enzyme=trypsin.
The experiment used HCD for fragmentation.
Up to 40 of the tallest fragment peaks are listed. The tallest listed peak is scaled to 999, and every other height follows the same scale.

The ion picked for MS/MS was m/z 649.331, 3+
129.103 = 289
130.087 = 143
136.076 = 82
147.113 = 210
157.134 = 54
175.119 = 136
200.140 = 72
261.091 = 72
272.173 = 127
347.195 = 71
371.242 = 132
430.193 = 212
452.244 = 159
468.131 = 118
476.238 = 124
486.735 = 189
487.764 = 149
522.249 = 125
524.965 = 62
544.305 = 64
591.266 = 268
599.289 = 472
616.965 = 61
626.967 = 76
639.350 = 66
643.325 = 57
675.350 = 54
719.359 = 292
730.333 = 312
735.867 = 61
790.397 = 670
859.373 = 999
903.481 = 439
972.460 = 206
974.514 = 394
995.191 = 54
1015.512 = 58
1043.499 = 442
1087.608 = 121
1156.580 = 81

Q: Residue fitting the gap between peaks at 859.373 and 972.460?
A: gap=113.087; residue=leucine or isoleucine (L/I); residue mass=113.084

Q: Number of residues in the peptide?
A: It has 17 residues.

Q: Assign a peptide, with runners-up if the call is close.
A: RQNAEMQ(deam)LAIAKDEAEK (prob. 0.99)

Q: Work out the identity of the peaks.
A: 129.103 y1-H2O; 130.087 y1-NH3; 147.113 y1; 200.140 internal AK; 261.091 internal EM; 347.195 y3; 430.193 b7 2+; 452.244 y8 2+; 476.238 y4; 486.735 b8 2+; 487.764 y9 2+; 522.249 b9 2+; 544.305 y10 2+; 591.266 y5; 599.289 b5; 643.325 precursor-H2O 3+; 719.359 y6; 730.333 b6; 735.867 b13 2+; 790.397 y7; 859.373 b7; 903.481 y8; 972.460 b8; 974.514 y9; 1043.499 b9; 1087.608 y10; 1156.580 b10

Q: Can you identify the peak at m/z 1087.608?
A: At m/z 1087.608: y10, corresponding to the last 10 residues (LAIAKDEAEK), charge 1+.

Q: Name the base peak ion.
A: m/z: 859.373 | Ion: b7 | Description: the first 7 residues (RQNAEMQ), charge 1+

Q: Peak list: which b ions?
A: b5, b6, b7, b8, b9, b10 and b13.